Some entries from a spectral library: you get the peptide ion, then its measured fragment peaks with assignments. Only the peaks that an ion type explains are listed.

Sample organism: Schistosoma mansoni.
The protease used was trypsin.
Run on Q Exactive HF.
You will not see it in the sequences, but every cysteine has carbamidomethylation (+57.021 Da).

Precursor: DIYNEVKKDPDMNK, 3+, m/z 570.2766
129.102, 440 y(1)-H2O+; 130.086, 97 y(1)-NH3+; 136.075, 304 imm Y; 147.113, 141 y(1)+; 201.123, 1000 a(2)+; 229.118, 68 b(2)+; 244.129, 55 y(2)-NH3+; 261.155, 116 y(2)+;
392.195, 96 y(3)+; 407.155, 146 YNE internal; 506.219, 28 b(4)+; 604.274, 436 y(5)+; 719.302, 48 y(6)+; 847.403, 121 y(7)+; 975.490, 150 y(8)+; 1074.564, 31 y(9)+
Probability correct: 99%

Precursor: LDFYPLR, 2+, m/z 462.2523
70.065, 130 imm P; 86.097, 1000 imm L/I; 120.081, 294 imm F; 136.075, 79 imm Y; 175.119, 98 y(1)+; 183.149, 55 PL-CO internal; 201.123, 118 a(2)+; 211.144, 94 PL internal;
229.118, 116 b(2)+; 368.230, 110 y(3)-NH3+; 385.255, 325 y(3)+; 531.293, 27 y(4)-NH3+; 548.319, 152 y(4)+; 695.388, 381 y(5)+; 810.415, 185 y(6)+
Probability correct: 99%